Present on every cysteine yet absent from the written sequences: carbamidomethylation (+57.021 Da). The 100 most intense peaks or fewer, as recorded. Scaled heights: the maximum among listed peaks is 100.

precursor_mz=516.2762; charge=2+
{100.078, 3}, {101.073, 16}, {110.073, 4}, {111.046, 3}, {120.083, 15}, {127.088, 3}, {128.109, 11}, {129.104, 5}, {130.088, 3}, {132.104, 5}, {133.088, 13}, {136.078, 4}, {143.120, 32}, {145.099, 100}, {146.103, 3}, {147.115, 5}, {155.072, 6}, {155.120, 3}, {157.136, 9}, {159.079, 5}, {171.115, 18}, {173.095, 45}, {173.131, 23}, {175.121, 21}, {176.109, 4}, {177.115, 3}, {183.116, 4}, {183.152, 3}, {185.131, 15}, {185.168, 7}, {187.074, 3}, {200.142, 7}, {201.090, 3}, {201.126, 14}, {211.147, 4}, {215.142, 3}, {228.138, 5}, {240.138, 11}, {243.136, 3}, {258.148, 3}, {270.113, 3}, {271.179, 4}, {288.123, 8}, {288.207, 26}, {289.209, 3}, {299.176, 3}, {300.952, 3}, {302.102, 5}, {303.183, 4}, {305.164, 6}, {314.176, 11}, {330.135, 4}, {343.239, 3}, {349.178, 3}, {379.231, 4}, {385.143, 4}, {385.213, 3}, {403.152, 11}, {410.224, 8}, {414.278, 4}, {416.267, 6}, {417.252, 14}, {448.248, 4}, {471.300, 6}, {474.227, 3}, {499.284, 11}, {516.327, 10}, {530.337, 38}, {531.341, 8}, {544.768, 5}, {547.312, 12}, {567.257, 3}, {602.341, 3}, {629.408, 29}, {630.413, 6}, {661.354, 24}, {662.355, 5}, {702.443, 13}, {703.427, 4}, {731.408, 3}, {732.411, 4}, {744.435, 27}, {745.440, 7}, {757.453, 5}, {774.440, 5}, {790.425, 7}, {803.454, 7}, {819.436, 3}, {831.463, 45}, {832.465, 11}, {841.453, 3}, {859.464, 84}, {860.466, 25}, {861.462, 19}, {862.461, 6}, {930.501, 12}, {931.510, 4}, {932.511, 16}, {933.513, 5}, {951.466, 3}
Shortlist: {"TAN(deam)DVLEIR": 0.99}
Modified residues: deamidation on N3
Formula: C43H74N12O17
Calculated monoisotopic mass: 1030.5295 Da
Matched intensity: 50%
Organism: Brochothrix thermosphacta
Residues the ladder does not order: none
Assignments:
- 145.099: a2
- 146.103: a2 M+1
- 159.079: internal-AN(deam)-CO
- 173.095: b2
- 175.121: y1
- 187.074: internal-AN(deam)
- 215.142: internal-LE-CO
- 243.136: internal-LE
- 270.113: b3-H2O
- 271.179: y2-NH3
- 288.123: b3
- 288.207: y2
- 289.209: y2 M+1
- 302.102: internal-AN(deam)D
- 330.135: internal-N(deam)DV
- 385.143: b4-H2O
- 403.152: b4
- 417.252: y3
- 530.337: y4
- 531.341: y4 M+1
- 629.408: y5
- 630.413: y5 M+1
- 744.435: y6
- 745.440: y6 M+1
- 841.453: y7-H2O
- 859.464: y7
- 860.466: y7 M+1
- 861.462: y7 M+2
- 862.461: y7 M+3
- 930.501: y8
- 931.510: y8 M+1

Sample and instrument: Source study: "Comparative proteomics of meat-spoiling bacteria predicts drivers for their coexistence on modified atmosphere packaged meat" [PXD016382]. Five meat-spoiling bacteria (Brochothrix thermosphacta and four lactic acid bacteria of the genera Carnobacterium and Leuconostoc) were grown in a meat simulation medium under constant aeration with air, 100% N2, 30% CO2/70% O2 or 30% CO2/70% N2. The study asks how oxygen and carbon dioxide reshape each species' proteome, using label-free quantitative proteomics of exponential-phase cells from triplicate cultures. Recorded for this sample: material: bacterial cells; medium: meat simulation medium; time: exponential growth phase. Digestion enzyme: trypsin. The peptide ions were fragmented by HCD; the mass spectrometer was Q Exactive HF-X.